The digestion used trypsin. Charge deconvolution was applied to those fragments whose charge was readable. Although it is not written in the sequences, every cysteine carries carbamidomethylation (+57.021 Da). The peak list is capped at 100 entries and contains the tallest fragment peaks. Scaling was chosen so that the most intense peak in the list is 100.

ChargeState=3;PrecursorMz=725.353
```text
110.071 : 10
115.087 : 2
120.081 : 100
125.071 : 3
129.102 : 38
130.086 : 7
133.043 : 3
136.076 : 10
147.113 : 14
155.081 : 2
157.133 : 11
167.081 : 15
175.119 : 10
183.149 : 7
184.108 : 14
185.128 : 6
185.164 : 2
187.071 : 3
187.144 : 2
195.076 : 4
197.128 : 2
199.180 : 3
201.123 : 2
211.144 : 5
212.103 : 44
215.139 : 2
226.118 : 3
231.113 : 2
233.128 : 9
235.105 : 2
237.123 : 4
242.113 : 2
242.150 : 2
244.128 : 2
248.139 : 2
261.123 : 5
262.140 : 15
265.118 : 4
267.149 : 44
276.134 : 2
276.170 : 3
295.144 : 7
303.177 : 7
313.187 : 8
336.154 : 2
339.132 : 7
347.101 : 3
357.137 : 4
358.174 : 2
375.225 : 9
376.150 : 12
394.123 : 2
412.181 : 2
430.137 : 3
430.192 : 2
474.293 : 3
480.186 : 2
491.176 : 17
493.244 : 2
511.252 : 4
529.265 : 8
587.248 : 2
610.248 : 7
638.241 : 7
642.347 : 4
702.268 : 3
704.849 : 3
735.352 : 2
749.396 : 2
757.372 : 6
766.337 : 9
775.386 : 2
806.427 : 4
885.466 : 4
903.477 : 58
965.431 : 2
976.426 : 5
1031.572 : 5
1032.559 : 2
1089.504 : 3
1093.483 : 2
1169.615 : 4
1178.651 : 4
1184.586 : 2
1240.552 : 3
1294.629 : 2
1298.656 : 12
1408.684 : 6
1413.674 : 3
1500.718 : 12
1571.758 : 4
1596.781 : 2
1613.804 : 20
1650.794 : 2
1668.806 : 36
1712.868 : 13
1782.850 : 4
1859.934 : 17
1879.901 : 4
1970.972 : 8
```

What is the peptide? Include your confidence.
FFPNPYDDFKPGSSTVIDK (secure)

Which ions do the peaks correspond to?
120.081 → imm. F
903.477 → y9
267.149 → a2
212.103 → internal PN
129.102 → y1-H2O
1668.806 → y15
491.176 → internal PYDD
262.140 → y2
184.108 → internal PN-CO
147.113 → y1
376.150 → internal PYD
136.076 → imm. Y
233.128 → internal PY-CO
375.225 → y3
766.337 → internal PYDDFK
529.265 → internal PGSSTV
130.086 → y1-NH3
638.241 → internal PYDDF
295.144 → b2
1408.684 → y13
261.123 → internal PY
1031.572 → y10
885.466 → y9-H2O
1879.901 → y17
1178.651 → y11
1782.850 → y16
1571.758 → y14
806.427 → y8
276.170 → internal FK
702.268 → internal PNPYDD
704.849 → y13++
474.293 → y4
1650.794 → y15-H2O
394.123 → internal YDD
244.128 → y2-H2O
201.123 → internal TV
242.113 → internal PGS
587.248 → internal PNPYD
430.192 → internal PGSST
155.081 → internal PG
749.396 → y7

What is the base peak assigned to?
The ion imm. F gives the peak at m/z 120.081; it corresponds to the immonium ion of phenylalanine.

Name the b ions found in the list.
b2.

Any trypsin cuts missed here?
No missed sites.

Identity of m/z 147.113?
It is y1 at m/z 147.113: the last residue (K), charge 1+.